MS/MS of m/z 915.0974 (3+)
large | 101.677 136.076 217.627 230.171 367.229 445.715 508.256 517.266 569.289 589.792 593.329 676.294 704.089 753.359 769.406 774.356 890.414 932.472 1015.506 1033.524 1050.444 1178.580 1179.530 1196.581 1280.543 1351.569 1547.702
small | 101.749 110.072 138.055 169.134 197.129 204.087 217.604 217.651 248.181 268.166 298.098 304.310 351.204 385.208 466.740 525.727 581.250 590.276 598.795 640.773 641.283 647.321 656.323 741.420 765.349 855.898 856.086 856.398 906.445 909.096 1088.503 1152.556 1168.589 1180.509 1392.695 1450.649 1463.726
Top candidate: (+229.16)-HSDSLYTYPVATEC(+57.02)HC(+57.02)GK(+229.16)C(+57.02) - 0.99
Modified residues: a TMT 6/10/11-plex tag on the N-terminus, carbamidomethylation on C14, carbamidomethylation on C16, a TMT 6/10/11-plex tag on K18 and carbamidomethylation on C19
Elemental formula: C111[13C]8H181N29[15N]2O37S3
Theoretical neutral mass: 2742.2606 Da
Error: +3.6 ppm
Source protein: Follitropin subunit beta (Fshb, P18427)
Peptide ends: one end was not made by the enzyme
Residues whose order the peaks leave open: S2-D3, T12-E13, G17-C19
Ions assigned:
593.329: y3
753.359: y4
890.414: y5
445.715: y5^2+
1050.444: y6
525.727: y6^2+
1280.543: y8
640.773: y8^2+
1351.569: y9
676.294: y9^2+
1450.649: y10
1547.702: y11
774.356: y11^2+
855.898: y12^2+
367.229: b1
569.289: b3
656.323: b4
769.406: b5
385.208: b5^2+
932.472: b6
466.740: b6^2+
1033.524: b7
517.266: b7^2+
1196.581: b8
598.795: b8^2+
647.321: b9^2+
1392.695: b10
1463.726: b11
581.250: y7-H2O^2+
765.349: y11-H2O^2+
1180.509: y18-NH3^2+
1015.506: b7-H2O
508.256: b7-H2O^2+
1178.580: b8-H2O
589.792: b8-H2O^2+
1168.589: a8
909.096: prec-H2O^3+
169.134: internal PV-CO
197.129: internal PV
268.166: internal PVA
298.098: internal C(+57.02)H
110.072: imm. H
136.076: imm. Y
230.171: cleaved tag

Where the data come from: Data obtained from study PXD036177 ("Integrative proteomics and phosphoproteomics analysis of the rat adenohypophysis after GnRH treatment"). Material from Rattus norvegicus was analysed. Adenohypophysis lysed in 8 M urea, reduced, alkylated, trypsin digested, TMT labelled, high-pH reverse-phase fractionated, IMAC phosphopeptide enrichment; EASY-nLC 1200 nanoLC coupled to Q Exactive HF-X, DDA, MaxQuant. Conditions of this sample: material: adenohypophysis; multiplexed conditions: negative control and GnRH (gonadorelin) treated. Peptides were generated by digestion with trypsin. Fragmented by HCD.